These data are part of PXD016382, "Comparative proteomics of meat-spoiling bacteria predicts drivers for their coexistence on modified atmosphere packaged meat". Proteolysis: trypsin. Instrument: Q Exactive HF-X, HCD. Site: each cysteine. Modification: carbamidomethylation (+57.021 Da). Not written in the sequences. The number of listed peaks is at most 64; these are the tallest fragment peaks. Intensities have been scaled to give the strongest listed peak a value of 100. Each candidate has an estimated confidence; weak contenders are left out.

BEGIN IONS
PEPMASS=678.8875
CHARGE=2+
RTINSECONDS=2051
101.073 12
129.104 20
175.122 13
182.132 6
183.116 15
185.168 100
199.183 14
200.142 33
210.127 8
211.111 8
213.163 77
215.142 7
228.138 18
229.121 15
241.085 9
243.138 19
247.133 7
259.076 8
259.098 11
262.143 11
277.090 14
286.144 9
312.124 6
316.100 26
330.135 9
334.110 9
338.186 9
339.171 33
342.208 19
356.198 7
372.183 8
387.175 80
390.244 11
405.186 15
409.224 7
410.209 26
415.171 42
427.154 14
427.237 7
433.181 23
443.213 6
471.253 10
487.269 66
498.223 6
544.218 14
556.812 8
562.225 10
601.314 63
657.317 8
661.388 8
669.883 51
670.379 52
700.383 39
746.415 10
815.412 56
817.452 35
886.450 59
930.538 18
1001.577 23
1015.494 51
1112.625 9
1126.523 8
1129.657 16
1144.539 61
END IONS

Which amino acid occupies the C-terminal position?
Lysine, K.

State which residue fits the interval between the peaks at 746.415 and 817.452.
Peak-to-peak difference 71.037; matches alanine (A), residue mass 71.037.

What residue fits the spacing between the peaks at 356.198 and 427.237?
Delta = 71.039; match: alanine (A) (residue mass 71.037).

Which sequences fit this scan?
QVQAIANEIKDK
Estimated probability: 0.99

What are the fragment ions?
a1 101.07; y1-H2O 129.10; a2 200.14; b2-H2O 210.13; b2-NH3 211.11; b2 228.14; y2 262.14; b3-H2O 338.19; b3-NH3 339.17; b3 356.20; y3 390.24; b4-NH3 410.21; b4 427.24; y10-NH3²⁺ 556.81; precursor-H2O²⁺ 669.88; precursor-NH3²⁺ 670.38; y6 746.42; y7 817.45; y8 930.54; y9 1001.58

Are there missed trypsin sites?
1, namely after K10.

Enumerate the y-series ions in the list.
y2, y3, y6, y7, y8 and y9.